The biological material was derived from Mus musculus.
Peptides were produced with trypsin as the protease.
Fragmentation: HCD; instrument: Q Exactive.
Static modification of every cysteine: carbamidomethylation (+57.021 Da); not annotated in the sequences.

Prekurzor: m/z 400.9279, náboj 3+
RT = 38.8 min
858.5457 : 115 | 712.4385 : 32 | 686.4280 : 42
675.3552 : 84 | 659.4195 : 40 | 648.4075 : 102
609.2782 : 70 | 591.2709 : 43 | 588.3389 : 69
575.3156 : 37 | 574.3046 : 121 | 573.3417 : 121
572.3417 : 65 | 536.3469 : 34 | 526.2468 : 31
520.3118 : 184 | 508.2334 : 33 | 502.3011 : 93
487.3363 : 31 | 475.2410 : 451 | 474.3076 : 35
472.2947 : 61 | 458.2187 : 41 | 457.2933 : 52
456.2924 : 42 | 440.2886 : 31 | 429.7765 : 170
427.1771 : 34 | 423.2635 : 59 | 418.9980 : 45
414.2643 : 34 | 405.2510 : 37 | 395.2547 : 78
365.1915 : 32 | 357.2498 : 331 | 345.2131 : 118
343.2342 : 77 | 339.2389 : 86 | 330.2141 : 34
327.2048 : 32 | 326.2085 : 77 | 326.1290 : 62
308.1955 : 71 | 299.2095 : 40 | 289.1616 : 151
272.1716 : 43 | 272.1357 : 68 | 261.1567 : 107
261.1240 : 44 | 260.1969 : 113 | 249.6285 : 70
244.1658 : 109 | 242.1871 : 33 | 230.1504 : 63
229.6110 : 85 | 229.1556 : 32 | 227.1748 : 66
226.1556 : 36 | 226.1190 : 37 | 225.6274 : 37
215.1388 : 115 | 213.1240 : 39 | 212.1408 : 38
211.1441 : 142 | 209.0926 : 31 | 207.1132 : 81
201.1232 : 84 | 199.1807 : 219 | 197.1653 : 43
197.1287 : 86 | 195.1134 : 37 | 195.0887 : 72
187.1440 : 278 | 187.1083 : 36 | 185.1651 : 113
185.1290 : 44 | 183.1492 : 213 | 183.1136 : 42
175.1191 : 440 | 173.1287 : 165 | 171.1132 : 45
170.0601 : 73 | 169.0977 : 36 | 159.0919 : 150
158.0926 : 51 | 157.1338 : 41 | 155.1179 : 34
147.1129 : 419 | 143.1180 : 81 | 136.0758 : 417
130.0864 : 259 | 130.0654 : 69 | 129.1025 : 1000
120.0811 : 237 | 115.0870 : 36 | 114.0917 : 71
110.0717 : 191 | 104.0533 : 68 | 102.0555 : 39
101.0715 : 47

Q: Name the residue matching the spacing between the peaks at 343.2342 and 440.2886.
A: Gap of 97.0544 observed, consistent with residue mass 97.0528 for proline (P).

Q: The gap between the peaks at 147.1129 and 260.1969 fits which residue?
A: gap=113.0840; residue=leucine or isoleucine (L/I); residue mass=113.0841

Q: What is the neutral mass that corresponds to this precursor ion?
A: That works out to 1199.762 Da: (m/z − 1.00728) × 3.

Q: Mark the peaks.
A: {"y(1) +K": 147.1129, "y(2) +L": 260.1969, "y(3) +P": 357.2498, "y(4) +Y": 520.3118, "y(5) +K": 648.4075, "y(7) +PI": 858.5457, "y(7)^2": 429.7765, "b(2) +KT": 230.1504, "b(3) +I": 343.2342, "b(4) +P": 440.2886, "y(1)-18": 129.1025, "y(1)-17": 130.0864, "y(2)-18": 242.1871, "y(3)-18": 339.2389, "y(4)-18": 502.3011, "b(2)-18": 212.1408, "b(2)-17": 213.1240, "b(3)-17": 326.2085, "b(4)-17": 423.2635, "b(5)-17": 536.3469, "parent-17^3": 395.2547, "int(IKY)": 405.2510, "int(PIKYPL)": 712.4385, "immonium Y": 136.0758}

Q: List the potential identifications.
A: KTIPIKYPLK
Est. probability: 99%
Other candidates: none found

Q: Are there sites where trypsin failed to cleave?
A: It contains 2, located after K1 and K6.

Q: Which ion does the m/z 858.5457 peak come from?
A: It is y(7) at m/z 858.5457: the last 7 residues (PIKYPLK), charge 1+.

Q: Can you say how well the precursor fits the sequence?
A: The error is -1.9 ppm relative to the theoretical m/z of 400.9287.

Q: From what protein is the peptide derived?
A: Isoleucine--tRNA ligase, cytoplasmic (Iars1, Q8BU30), residues 839 to 848.